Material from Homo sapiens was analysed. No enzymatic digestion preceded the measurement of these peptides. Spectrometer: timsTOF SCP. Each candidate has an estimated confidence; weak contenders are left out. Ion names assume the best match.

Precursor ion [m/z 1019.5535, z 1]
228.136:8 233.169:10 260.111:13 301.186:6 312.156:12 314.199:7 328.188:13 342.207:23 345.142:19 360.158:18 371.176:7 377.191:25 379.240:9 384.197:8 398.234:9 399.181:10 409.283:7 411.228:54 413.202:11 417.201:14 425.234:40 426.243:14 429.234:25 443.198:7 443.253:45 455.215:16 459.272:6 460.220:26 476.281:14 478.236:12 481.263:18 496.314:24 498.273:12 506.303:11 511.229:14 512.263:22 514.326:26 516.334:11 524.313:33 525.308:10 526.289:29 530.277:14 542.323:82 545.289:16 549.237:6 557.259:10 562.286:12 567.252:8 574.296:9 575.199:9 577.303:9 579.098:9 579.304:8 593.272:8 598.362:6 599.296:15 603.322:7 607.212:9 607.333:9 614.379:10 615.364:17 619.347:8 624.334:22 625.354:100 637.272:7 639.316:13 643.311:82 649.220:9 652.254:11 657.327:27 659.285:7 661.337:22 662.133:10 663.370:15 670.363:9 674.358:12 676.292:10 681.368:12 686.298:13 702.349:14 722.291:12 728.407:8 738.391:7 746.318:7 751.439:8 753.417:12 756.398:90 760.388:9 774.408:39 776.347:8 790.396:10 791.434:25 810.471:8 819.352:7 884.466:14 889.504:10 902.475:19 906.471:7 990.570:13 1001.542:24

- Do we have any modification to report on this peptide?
  No, nothing to report.

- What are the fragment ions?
  - 377.191: y3
- 478.236: y4
- 577.303: y5
- 906.471: y8
- 342.207: b3
- 443.253: b4
- 542.323: b5
- 774.408: b7
- 902.475: b8
- 228.136: y2-H2O
- 460.220: y4-H2O
- 661.337: y6-NH3
- 776.347: y7-NH3
- 425.234: b4-H2O
- 524.313: b5-H2O
- 625.354: b6-H2O
- 756.398: b7-H2O
- 884.466: b8-H2O
- 514.326: a5
- 1001.542: prec-H2O
- 417.201: int(DTVT)
- 429.234: int(LDTV)
- 426.243: b4-H2O M+1
- 525.308: b5-H2O M+1

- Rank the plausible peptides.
  LLDTVTMQV
Confidence: near certain, 99%

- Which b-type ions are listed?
  b3, b4, b5, b7 and b8.

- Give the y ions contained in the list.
  y3, y4, y5 and y8.